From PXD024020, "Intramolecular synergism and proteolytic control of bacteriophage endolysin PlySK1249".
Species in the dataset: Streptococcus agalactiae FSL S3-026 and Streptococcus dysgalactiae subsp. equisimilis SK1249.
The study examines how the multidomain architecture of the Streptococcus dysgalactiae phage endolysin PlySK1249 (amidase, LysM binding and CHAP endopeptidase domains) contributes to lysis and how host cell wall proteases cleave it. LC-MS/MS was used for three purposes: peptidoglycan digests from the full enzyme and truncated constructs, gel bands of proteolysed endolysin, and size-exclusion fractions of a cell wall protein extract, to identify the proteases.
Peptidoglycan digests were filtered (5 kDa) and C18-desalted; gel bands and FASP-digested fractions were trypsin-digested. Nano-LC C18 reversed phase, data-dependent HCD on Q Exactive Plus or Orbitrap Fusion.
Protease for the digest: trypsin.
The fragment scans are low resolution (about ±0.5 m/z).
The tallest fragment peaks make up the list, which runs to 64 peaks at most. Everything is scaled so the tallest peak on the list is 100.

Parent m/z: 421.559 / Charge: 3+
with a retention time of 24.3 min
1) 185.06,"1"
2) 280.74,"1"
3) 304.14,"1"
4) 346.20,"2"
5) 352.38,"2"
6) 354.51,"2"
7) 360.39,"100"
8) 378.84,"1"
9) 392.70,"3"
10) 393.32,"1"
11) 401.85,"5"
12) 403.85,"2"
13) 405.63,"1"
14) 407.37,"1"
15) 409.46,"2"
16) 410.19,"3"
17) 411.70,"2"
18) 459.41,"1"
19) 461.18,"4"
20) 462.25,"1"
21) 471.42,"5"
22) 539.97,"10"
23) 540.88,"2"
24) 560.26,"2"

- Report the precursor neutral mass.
  Neutral mass = 3 × (m/z − 1.00728) = 1261.655 Da.

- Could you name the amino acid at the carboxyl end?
  The residue is arginine (R).

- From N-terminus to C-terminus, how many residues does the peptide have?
  Length: 12 residues.

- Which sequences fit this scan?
  SPHKPGVVDGNR 0.99

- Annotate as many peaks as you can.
  y4	461.18
y9++	471.42
y10++	539.97
y10+++	360.39
b8++	401.85
y4 13C	462.25

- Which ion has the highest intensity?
  You are looking at y10+++ at m/z 360.39, which corresponds to the last 10 residues (HKPGVVDGNR), charge 3+.

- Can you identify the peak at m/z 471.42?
  The annotation at m/z 471.42 is y9++, which stands for the last 9 residues (KPGVVDGNR), charge 2+.